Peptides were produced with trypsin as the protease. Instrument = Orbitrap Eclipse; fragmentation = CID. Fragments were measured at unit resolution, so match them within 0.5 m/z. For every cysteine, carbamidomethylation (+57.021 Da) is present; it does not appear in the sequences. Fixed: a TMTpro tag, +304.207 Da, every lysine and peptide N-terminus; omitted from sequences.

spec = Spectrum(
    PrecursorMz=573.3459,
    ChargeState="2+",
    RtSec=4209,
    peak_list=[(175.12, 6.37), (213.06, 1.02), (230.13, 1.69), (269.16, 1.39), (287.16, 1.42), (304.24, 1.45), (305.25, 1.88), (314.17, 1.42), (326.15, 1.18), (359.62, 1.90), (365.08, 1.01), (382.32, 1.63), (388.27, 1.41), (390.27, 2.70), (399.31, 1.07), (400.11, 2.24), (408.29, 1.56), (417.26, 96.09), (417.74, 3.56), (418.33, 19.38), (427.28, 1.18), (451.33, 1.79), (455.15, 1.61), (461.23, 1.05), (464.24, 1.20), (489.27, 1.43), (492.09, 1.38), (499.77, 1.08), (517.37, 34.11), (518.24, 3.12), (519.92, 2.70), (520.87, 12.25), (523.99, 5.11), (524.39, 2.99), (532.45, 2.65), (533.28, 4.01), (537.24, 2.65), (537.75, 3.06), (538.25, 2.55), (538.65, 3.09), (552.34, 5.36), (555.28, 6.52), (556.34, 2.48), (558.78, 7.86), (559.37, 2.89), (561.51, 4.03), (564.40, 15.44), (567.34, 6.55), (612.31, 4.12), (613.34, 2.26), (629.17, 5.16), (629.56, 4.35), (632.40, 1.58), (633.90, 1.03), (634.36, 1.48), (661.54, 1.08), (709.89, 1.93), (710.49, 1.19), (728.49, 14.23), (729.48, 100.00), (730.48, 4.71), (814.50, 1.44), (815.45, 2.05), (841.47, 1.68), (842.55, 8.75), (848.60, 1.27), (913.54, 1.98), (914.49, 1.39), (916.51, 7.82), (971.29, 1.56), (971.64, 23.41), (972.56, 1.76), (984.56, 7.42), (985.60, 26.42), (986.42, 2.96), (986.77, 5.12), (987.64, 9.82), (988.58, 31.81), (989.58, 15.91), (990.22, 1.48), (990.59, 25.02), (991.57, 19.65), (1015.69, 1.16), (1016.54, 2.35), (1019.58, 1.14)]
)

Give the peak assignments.
y1 at 175.12 | a1 at 390.27 | y3 at 417.26 | b1 at 418.33 | b2 at 517.37 | b2+i at 518.24 | parent-18(2+) at 564.40 | y5-17 at 612.31 | y6 at 728.49 | b4 at 729.48 | b4+i at 730.48 | b5 at 842.55 | b6 at 971.64 | b6+i at 972.56

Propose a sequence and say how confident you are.
LVPDLER
Probability: 98%

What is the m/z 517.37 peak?
The m/z 517.37 peak is b2, meaning the first 2 residues (LV), charge 1+.

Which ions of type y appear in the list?
y1, y3 and y6.

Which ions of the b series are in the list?
b1, b2, b4, b5 and b6.

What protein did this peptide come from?
Glutamine synthetase (J4032_23070, A0ABY3WPA9), residues 105 to 111 (shared; other genes: 1).